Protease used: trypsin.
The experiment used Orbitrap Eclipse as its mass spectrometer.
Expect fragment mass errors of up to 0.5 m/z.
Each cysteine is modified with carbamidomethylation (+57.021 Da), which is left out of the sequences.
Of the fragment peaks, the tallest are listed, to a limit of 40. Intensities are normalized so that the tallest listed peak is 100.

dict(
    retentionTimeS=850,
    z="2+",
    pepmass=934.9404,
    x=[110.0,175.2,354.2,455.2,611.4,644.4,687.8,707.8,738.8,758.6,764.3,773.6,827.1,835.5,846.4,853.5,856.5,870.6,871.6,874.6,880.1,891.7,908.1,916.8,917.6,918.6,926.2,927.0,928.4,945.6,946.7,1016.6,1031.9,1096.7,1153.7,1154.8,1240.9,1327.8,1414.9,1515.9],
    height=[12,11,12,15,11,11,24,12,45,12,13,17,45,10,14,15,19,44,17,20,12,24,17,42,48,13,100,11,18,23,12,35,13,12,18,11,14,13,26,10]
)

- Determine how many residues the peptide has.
  18 residues long.

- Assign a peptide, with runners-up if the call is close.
  ESHTSSSHAATGTETLPR (confidence 0.99)

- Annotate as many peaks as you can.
  926.2 = p-H2O^2+, 827.1 = y16^2+, 870.6 = y17^2+, 1016.6 = y10, 1414.9 = y14, 945.6 = y9, 874.6 = y8, 856.5 = y8-H2O, 1153.7 = y11 or b12, 773.6 = y7, 455.2 = b4, 853.5 = b8, 1240.9 = y12, 1327.8 = y13, 110.0 = immonium H, 946.7 = y9 13C, 354.2 = b3, 758.6 = y15^2+, 707.8 = y14^2+, 1096.7 = b11, 611.4 = b6-H2O, 175.2 = y1, 1515.9 = y15, 835.5 = b8-H2O

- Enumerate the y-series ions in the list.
  y1, y7, y8, y9, y10, y12, y13, y14, y15, y16 and y17.

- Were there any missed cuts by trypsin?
  The peptide contains none.